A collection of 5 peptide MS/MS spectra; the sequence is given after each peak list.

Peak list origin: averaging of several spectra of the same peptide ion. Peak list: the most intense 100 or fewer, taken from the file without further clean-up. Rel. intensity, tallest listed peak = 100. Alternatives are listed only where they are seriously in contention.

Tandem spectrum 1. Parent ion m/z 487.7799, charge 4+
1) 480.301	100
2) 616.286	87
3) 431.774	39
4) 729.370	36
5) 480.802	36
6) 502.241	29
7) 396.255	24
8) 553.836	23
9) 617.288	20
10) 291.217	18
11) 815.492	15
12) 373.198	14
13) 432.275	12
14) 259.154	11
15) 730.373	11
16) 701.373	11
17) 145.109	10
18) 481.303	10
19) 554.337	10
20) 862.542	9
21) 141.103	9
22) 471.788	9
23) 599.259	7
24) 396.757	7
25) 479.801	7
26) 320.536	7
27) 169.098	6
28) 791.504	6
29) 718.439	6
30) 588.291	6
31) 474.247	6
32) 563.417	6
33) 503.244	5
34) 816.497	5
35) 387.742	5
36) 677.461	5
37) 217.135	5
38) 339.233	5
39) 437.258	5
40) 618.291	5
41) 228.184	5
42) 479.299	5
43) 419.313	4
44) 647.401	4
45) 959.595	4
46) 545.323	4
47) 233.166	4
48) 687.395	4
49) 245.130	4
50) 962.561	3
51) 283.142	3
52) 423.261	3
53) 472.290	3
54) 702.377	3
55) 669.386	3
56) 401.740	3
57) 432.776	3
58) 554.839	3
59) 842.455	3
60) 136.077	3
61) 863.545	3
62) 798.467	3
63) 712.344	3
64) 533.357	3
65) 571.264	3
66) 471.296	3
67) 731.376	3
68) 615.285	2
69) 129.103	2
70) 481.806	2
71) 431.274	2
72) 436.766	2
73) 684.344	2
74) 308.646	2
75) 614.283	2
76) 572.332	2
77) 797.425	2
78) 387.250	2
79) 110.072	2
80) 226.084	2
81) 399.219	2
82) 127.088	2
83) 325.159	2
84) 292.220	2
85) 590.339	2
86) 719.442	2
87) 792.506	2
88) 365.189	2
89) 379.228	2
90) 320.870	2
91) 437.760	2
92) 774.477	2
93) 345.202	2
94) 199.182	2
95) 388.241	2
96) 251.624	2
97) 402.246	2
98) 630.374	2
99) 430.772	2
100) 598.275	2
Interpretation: [+144.1021]-NNENLIFPANNK[+144.1021]K[+144.1021] (very strong)
Modifications: an iTRAQ 4-plex tag on the N-terminus, an iTRAQ 4-plex tag on K12 and an iTRAQ 4-plex tag on K13
Cleavages seen: 12 of 12
Order not shown by the fragments: none
Explained peaks: internal PA-CO 141.103 | tag ion 145.109 | internal PA 169.098 | internal FP-CO 217.135 | internal FP 245.130 | b_1 259.154 | internal PAN 283.142 | y_1 291.217 | y_1 isotope 292.220 | y_6 3+ 320.536 | y_6 3+ isotope 320.870 | y_3 2+ 339.233 | a_2 345.202 | b_2 373.198 | internal NK[+144.1021] 387.250 | y_4-NH3 2+ 387.742 | y_4-NH3 2+ isotope 388.241 | y_4 2+ 396.255 | y_4 2+ isotope 396.757 | y_5-NH3 2+ 423.261 | y_5 2+ 431.774 | y_5 2+ isotope 432.275 | y_5 2+ 2nd isotope 432.776 | internal LIFP 471.296 | y_6-NH3 2+ 471.788 | y_6-NH3 2+ isotope 472.290 | a_3 474.247 | y_6 2+ 480.301 | y_6 2+ isotope 480.802 | y_6 2+ 2nd isotope 481.303 | y_6 2+ 3rd isotope 481.806 | b_3 502.241 | b_3 isotope 503.244 | y_7-NH3 2+ 545.323 | y_7 2+ 553.836 | y_7 2+ isotope 554.337 | y_7 2+ 2nd isotope 554.839 | y_2 563.417 | internal ANNK[+144.1021] 572.332 | a_4 588.291 | b_4-H2O 598.275 | b_4-NH3 599.259 | b_4 616.286 | b_4 isotope 617.288 | b_4 2nd isotope 618.291 | internal PANNK[+144.1021] 669.386 | y_3 677.461 | a_5 701.373 | a_5 isotope 702.377 | b_5-NH3 712.344 | b_5 729.370 | b_5 isotope 730.373 | b_5 2nd isotope 731.376 | y_4-NH3 774.477 | y_4 791.504 | y_4 isotope 792.506 | b_6 842.455 | y_5 862.542 | y_5 isotope 863.545 | y_6 959.595

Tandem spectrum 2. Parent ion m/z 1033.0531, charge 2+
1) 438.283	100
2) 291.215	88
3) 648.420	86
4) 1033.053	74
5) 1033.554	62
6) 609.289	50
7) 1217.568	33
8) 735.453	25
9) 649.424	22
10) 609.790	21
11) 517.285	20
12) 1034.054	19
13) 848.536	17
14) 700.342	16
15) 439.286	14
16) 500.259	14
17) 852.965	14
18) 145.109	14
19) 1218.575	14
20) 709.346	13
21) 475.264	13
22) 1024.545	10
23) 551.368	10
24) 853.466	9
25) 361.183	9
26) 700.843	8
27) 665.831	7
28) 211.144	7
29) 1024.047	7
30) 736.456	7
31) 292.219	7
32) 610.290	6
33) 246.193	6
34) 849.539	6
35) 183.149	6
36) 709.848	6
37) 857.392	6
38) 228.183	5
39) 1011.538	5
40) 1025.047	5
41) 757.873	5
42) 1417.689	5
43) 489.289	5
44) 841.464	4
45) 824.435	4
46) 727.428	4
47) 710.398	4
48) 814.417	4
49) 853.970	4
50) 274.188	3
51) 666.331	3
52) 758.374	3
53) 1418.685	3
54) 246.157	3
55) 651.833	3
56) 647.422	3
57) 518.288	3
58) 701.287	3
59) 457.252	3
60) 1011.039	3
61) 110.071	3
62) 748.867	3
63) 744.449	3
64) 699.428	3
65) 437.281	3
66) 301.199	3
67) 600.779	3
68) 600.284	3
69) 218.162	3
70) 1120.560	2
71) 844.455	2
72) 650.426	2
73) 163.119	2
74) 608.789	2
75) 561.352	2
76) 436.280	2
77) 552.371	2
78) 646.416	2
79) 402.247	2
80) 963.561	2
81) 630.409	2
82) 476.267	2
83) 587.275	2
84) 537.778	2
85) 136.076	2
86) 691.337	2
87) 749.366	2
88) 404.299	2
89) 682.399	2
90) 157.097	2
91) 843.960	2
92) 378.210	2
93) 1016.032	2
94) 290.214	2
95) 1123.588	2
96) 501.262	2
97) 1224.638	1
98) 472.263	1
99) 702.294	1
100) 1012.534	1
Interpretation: [+144.1021]-TDRPLNTC[+57.0215]DISPLFK[+144.1021] (very strong)
Modifications: an iTRAQ 4-plex tag on the N-terminus, carbamidomethylation on C8 and an iTRAQ 4-plex tag on K15
Cleavages seen: 13 of 14
Order not shown by the fragments: P4-L5
Explained peaks: tag ion 145.109 | internal PL-CO 183.149 | internal PL 211.144 | a_1 218.162 | b_1 246.157 | y_1-NH3 274.188 | y_1 291.215 | y_1 isotope 292.219 | b_2 361.183 | y_2 438.283 | y_2 isotope 439.286 | a_3 489.289 | b_3-NH3 500.259 | b_3-NH3 isotope 501.262 | b_3 517.285 | b_3 isotope 518.288 | y_3 551.368 | y_3 isotope 552.371 | b_9-H2O 2+ 600.284 | b_9-NH3 2+ 600.779 | b_9 2+ 609.289 | b_9 2+ isotope 609.790 | b_9 2+ 2nd isotope 610.290 | y_4-H2O 630.409 | y_4 648.420 | y_4 isotope 649.424 | y_4 2nd isotope 650.426 | b_10 2+ 665.831 | b_10 2+ isotope 666.331 | a_5 699.428 | b_11-H2O 2+ 700.342 | b_11-H2O 2+ isotope 700.843 | internal PLNTC[+57.0215]D 701.287 | internal PLNTC[+57.0215]D isotope 702.294 | b_11 2+ 709.346 | b_11 2+ isotope 709.848 | b_5-NH3 710.398 | b_5 727.428 | y_5 735.453 | y_5 isotope 736.456 | b_12-H2O 2+ 748.867 | b_12-H2O 2+ isotope 749.366 | b_12 2+ 757.873 | b_12 2+ isotope 758.374 | b_13 2+ 814.417 | b_6-NH3 824.435 | b_6 841.464 | y_13-H2O 2+ 843.960 | y_13-NH3 2+ 844.455 | y_6 848.536 | y_6 isotope 849.539 | y_13 2+ 852.965 | y_13 2+ isotope 853.466 | y_13 2+ 2nd isotope 853.970 | y_7 963.561 | precursor-H2O 2+ 1024.047 | precursor-NH3 2+ 1024.545 | precursor-NH3 2+ isotope 1025.047 | precursor 2+ 1033.053 | precursor 2+ isotope 1033.554 | precursor 2+ 2nd isotope 1034.054 | y_8 1123.588 | b_9 1217.568 | b_9 isotope 1218.575 | y_9 1224.638 | b_11 1417.689 | b_11 isotope 1418.685

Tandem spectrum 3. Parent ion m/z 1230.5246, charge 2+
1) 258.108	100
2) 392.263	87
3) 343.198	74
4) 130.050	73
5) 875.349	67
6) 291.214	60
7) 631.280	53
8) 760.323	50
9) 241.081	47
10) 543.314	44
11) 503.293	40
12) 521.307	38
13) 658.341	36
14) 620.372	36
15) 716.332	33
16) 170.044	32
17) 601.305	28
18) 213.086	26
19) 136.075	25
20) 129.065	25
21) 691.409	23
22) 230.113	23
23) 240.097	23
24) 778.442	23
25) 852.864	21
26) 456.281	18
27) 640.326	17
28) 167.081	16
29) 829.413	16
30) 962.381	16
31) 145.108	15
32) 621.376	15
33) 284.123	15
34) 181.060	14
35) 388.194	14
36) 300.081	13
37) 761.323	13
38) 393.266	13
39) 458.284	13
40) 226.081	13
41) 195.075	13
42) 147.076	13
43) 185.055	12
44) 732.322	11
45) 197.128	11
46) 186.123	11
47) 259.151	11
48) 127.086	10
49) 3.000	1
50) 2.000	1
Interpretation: [+144.1021]-NEENEDSEGELTNVDSIIT[+79.9663]Q (strong)
Modifications: an iTRAQ 4-plex tag on the N-terminus and phosphorylation on T19
Cleavages seen: 7 of 19
Taxon: Plasmodium falciparum
Order not shown by the fragments: E3-N4, E8-T19
Explained peaks: y_1-H2O 129.065 | y_1-NH3 130.050 | tag ion 145.108 | y_1 147.076 | y_2-H3PO4 230.113 | b_1 259.151 | y_3-H3PO4 343.198 | b_2 388.194 | y_4-H3PO4 456.281 | y_5-H3PO4 543.314 | b_4 631.280 | y_6-H3PO4 658.341 | a_5 732.322 | b_5 760.323 | b_5 isotope 761.323 | b_6 875.349 | b_7 962.381

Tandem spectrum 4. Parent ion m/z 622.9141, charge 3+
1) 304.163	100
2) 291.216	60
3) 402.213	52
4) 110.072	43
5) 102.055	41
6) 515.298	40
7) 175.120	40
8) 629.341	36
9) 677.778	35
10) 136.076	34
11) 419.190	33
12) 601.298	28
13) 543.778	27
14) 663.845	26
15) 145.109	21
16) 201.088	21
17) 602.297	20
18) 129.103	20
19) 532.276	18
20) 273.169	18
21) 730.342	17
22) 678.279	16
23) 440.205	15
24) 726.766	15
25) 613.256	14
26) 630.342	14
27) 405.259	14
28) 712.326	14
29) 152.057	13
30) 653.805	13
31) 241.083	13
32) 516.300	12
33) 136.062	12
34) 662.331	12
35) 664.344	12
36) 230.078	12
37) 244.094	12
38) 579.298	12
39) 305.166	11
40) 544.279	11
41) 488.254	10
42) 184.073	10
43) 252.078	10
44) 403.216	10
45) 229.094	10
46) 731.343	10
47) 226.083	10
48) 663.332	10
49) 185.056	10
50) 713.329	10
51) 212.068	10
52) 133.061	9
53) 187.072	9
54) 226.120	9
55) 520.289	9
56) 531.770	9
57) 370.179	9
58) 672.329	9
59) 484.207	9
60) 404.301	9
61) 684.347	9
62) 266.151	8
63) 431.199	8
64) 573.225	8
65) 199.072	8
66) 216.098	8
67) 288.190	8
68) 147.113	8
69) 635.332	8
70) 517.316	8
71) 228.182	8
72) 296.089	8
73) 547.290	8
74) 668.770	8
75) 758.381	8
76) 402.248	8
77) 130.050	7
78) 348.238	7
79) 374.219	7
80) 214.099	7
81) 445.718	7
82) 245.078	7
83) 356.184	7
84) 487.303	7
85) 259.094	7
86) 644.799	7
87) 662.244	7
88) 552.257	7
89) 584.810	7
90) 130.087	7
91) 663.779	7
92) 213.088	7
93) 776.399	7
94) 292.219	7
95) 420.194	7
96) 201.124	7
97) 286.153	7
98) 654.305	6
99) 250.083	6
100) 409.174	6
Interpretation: [+144.1021]-QEINES[+79.9663]NES[+79.9663]LDER (very strong)
Modifications: an iTRAQ 4-plex tag on the N-terminus, phosphorylation on S6 and phosphorylation on S9
Cleavages seen: 9 of 12
Order not shown by the fragments: S6-S9
Explained peaks: immonium E 102.055 | tag ion 145.109 | y_1 175.120 | b_1 273.169 | y_2-H2O 286.153 | y_2 304.163 | y_2 isotope 305.166 | a_2 374.219 | b_2 402.213 | b_2 isotope 403.216 | y_3 419.190 | y_3 isotope 420.194 | a_3 487.303 | b_3 515.298 | b_3 isotope 516.300 | y_4 532.276 | y_5-H3PO4 601.298 | y_5-H3PO4 isotope 602.297 | b_4 629.341 | b_4 isotope 630.342 | y_6-H3PO4 730.342 | y_6-H3PO4 isotope 731.343 | b_5 758.381

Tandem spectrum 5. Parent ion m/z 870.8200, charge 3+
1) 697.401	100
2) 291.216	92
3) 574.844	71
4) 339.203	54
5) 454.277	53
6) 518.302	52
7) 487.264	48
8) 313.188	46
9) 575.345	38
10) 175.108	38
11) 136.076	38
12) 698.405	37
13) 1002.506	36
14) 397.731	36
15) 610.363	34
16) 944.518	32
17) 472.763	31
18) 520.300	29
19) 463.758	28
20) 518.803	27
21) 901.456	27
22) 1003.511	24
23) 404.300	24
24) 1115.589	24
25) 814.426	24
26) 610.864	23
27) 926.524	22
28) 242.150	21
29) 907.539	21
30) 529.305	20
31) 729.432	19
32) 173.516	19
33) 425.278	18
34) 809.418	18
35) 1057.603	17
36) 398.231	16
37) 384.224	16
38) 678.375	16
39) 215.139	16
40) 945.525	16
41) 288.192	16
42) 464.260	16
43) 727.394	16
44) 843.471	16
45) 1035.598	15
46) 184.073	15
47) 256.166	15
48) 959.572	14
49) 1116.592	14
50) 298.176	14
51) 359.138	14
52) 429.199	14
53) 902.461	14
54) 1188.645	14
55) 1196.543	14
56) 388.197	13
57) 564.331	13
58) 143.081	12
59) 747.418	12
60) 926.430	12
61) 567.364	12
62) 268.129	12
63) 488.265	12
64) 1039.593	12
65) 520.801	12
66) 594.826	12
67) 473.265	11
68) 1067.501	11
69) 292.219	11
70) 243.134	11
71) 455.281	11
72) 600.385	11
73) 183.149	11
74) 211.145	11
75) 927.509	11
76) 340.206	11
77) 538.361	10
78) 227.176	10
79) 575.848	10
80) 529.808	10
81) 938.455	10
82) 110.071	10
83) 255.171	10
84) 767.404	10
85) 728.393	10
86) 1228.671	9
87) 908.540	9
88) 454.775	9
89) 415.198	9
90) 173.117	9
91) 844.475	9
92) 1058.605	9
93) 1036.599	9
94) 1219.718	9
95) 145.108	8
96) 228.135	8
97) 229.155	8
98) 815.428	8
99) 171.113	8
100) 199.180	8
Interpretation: [+144.1021]-QDVPLPIQLAYLITSSC[+57.0215]IYK[+144.1021] (very strong)
Modifications: an iTRAQ 4-plex tag on the N-terminus, carbamidomethylation on C17 and an iTRAQ 4-plex tag on K20
Cleavages seen: 15 of 19
Order not shown by the fragments: Q1-D2, P4-L5, P6-I7, L9-A10
Explained peaks: immonium Y 136.076 | tag ion 145.108 | y_1 291.216 | y_1 isotope 292.219 | internal QLA 313.188 | internal PIQ 339.203 | internal PIQ isotope 340.206 | b_2 388.197 | y_2 454.277 | y_2 isotope 455.281 | b_3 487.264 | b_3 isotope 488.265 | y_3 567.364 | b_5 697.401 | b_5 isotope 698.405 | y_4 727.394 | y_4 isotope 728.393 | y_5 814.426 | y_5 isotope 815.428 | y_6 901.456 | y_6 isotope 902.461 | b_7 907.539 | b_7 isotope 908.540 | y_7 1002.506 | y_7 isotope 1003.511 | b_8 1035.598 | b_8 isotope 1036.599 | y_8 1115.589 | y_8 isotope 1116.592 | b_10 1219.718 | y_9 1228.671

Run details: Sample from Plasmodium falciparum. The peptide ions were fragmented by HCD.